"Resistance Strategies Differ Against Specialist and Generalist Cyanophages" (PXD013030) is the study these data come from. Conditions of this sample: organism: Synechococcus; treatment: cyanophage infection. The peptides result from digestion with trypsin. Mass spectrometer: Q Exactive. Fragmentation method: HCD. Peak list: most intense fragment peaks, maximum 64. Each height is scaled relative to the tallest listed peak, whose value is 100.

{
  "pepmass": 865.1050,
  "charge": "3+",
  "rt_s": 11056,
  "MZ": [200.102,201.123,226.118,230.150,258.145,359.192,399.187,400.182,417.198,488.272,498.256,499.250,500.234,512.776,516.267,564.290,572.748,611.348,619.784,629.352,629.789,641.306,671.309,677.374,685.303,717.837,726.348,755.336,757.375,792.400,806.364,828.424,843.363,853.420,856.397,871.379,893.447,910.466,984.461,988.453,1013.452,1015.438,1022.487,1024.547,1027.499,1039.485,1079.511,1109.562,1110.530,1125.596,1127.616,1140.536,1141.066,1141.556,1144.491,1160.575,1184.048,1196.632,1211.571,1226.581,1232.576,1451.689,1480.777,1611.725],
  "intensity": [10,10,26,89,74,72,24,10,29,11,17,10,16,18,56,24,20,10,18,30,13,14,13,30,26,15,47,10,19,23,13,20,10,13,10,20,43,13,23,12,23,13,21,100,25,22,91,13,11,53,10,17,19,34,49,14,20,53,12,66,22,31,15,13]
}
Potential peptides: {"(+57.02)-TVTPVSDPC(+57.02)VGNLATPVNSGYFIK": 0.35}
Precursor neutral mass: 2592.293 Da
Assigned peaks: 230.150 a2; 258.145 b2; 359.192 b3; 399.187 internal PVSD; 512.776 y9²⁺; 641.306 internal PC(+57.02)VGNL; 757.375 b7; 828.424 y7; 910.466 y8-NH3; 1024.547 y9; 1125.596 y10; 1196.632 y11; 1451.689 b14-NH3; 1480.777 y14